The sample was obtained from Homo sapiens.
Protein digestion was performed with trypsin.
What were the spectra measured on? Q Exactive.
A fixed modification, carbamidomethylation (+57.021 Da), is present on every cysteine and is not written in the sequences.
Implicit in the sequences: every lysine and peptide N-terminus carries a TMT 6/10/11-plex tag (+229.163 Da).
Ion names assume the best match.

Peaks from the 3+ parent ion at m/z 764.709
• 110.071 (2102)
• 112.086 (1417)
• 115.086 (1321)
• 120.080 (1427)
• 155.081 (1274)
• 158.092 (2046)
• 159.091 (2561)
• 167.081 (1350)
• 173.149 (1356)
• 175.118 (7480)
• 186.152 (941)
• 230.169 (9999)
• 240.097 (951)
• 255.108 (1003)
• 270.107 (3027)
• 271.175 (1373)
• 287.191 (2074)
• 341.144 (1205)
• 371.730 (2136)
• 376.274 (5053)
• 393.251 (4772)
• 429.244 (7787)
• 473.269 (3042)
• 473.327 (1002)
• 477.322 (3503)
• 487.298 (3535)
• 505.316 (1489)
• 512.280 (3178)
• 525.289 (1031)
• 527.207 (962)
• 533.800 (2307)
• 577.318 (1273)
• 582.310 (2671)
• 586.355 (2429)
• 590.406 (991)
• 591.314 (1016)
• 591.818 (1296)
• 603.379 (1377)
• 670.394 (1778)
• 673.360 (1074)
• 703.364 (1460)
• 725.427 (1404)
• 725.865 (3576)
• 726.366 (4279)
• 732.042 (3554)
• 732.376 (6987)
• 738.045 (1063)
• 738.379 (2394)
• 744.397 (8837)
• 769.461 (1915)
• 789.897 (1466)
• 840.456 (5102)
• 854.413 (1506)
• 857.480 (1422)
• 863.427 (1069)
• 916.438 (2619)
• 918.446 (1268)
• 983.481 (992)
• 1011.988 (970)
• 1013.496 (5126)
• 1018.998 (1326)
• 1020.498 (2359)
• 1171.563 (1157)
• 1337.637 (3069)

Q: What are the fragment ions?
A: 230.169 = intact tag; 744.397 = y7; 429.244 = b5++; 175.118 = y1; 732.376 = parent-H3PO4+++ isotope; 1013.496 = y10; 840.456 = b5-NH3; 726.366 = b12-H3PO4++ isotope; 725.865 = b12-H3PO4++; 732.042 = parent-H3PO4+++; 487.298 = y4; 512.280 = b7-H3PO4++; 1337.637 = y14-H3PO4; 473.269 = b2; 270.107 = int(PGD); 916.438 = y9; 159.091 = immonium W; 586.355 = b3; 371.730 = b4++; 287.191 = b1; 158.092 = y1-NH3; 854.413 = b15-H3PO4++; 789.897 = b14-H3PO4++; 857.480 = b5; 112.086 = immonium R-NH3; 725.427 = b4-NH3; 271.175 = y2-NH3; 591.818 = b9-H3PO4++ isotope; 155.081 = int(PG); 918.446 = b16-H3PO4++; 341.144 = int(PGDA); 1171.563 = y12; 673.360 = y6; 591.314 = b9-H3PO4++; 527.207 = int(PGDAGE)

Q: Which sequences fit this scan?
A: GWLRDPS[Phospho]ASPGDAGEQAIR - high, 85% / something else - very low, 15%

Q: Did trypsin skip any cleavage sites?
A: Missed cleavage count: 1; located after R4.

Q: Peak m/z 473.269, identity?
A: For m/z 473.269, the assignment is b2: the first 2 residues (GW), charge 1+.

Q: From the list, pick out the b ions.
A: b1, b2, b3, b4 and b5.

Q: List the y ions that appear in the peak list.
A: y1, y4, y6, y7, y9, y10 and y12.